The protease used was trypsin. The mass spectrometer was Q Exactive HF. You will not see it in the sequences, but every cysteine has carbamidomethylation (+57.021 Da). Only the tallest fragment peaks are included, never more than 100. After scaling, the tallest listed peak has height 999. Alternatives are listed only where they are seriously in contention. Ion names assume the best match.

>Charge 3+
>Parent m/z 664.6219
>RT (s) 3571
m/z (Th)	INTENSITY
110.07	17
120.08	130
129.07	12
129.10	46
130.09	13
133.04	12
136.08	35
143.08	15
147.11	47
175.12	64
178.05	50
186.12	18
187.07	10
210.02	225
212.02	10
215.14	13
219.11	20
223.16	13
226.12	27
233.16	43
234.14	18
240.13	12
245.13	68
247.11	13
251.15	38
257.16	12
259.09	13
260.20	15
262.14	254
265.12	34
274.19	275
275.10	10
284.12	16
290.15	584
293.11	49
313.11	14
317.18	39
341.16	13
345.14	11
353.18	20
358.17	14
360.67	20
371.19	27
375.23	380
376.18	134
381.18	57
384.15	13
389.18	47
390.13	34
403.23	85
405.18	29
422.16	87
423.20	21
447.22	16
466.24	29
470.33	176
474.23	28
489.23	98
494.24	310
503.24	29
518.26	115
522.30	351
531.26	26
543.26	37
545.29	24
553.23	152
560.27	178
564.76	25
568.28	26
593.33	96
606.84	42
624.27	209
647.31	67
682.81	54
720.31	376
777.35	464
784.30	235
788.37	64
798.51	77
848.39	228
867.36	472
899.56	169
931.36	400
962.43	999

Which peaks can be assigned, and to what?
147.11 y1; 234.14 y2; 381.18 y3; 553.23 y5; 624.27 y6; 784.30 y7; 931.36 y8; 251.15 b2; 423.20 b4; 494.24 b5; 360.67 b7++; 777.35 b8; 389.18 b8++; 848.39 b9; 962.43 b10; 531.26 b11++; 720.31 b14++; 129.10 y1-H2O; 130.09 y1-NH3; 317.18 y3-CH4SO; 489.23 y5-CH4SO; 560.27 y6-CH4SO; 867.36 y8-CH4SO; 405.18 b4-H2O; 223.16 a2; 466.24 a5; 129.07 internal GA; 187.07 internal DA; 284.12 internal DAP; 110.07 immonium H; 120.08 immonium F; 133.04 immonium C(cam)

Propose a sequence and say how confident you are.
HLGDAPEGANVFCAGDM[Oxidation]SK (prob. 99%)

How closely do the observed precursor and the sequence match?
Referenced to the computed m/z of 664.6244, the error is -3.7 ppm.

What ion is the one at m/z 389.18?
The ion observed at m/z 389.18 is b8++. It represents the first 8 residues (HLGDAPEG), charge 2+.